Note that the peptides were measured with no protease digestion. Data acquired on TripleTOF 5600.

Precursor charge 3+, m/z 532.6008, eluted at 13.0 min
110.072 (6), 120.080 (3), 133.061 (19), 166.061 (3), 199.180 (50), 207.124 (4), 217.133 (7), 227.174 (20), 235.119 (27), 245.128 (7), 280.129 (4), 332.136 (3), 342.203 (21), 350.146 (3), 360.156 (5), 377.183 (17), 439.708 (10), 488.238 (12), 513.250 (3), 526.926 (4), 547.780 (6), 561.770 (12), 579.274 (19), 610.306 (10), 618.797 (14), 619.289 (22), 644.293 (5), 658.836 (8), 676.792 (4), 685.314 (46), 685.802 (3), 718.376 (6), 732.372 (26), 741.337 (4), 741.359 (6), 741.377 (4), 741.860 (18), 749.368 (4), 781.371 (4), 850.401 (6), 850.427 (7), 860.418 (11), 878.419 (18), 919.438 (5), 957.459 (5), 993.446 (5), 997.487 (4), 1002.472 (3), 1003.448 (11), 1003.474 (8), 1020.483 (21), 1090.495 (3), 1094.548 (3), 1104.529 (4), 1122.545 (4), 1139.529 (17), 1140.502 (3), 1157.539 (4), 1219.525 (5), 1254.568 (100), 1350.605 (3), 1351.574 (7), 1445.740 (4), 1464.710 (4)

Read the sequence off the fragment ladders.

A neutral mass of 1594.781 Da follows from the precursor at m/z 532.6008 with charge 3+.

From a start of water plus a proton (19.018), the y ions read from the C-terminal end:
y1 133.061: +114.043 = N
y2 280.129: +147.068 = F
y3 377.183: +97.054 = P
y? 919.438: +542.255 = a stretch that the mass alone does not identify
y? 1020.483: +101.045 = T
y? 1157.539: +137.056 = H
Beyond the last y ion, up to the whole peptide (MH+): 438.25 = a stretch that the mass alone does not identify

b series, N-terminal residue first, counted from a proton (1.007):
b2 227.174: +226.167 = a mass that would fit L/I + L/I
b3 342.203: +115.029 = D

b 342.203 plus y 1157.539 differs from the neutral mass plus two protons by 97.05 = P

Putting the steps together: <226.167>DPHT<542.255>PFN. This is not a full sequence.

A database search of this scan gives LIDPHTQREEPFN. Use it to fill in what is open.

226.167: LI, 226.168 by calculation
542.255: QREE, 542.245 by calculation
The whole peptide comes to 1594.774 Da, against 1594.781 measured.

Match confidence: 0.99
Interpreted peaks: [(133.06, "y1"), (280.13, "y2"), (377.18, "y3"), (919.44, "y7"), (1020.48, "y8"), (1157.54, "y9"), (579.27, "y9^2"), (685.31, "y11^2"), (741.86, "y12^2"), (227.17, "b2"), (342.20, "b3"), (610.31, "b10^2"), (658.84, "b11^2"), (732.37, "b12^2"), (360.16, "y3-NH3"), (1002.47, "y8-H2O"), (1003.45, "y8-NH3"), (1139.53, "y9-H2O"), (1140.50, "y9-NH3"), (618.80, "y10-H2O^2"), (619.29, "y10-NH3^2"), (676.79, "y11-NH3^2"), (1464.71, "y12-H2O"), (1445.74, "b12-H2O"), (199.18, "a2"), (526.93, "precursor-NH3^3"), (207.12, "internal-PH-CO"), (217.13, "internal-PF-CO"), (235.12, "internal-PH"), (245.13, "internal-PF"), (350.15, "internal-DPH"), (749.37, "internal-PHTQRE"), (110.07, "immonium H"), (120.08, "immonium F")]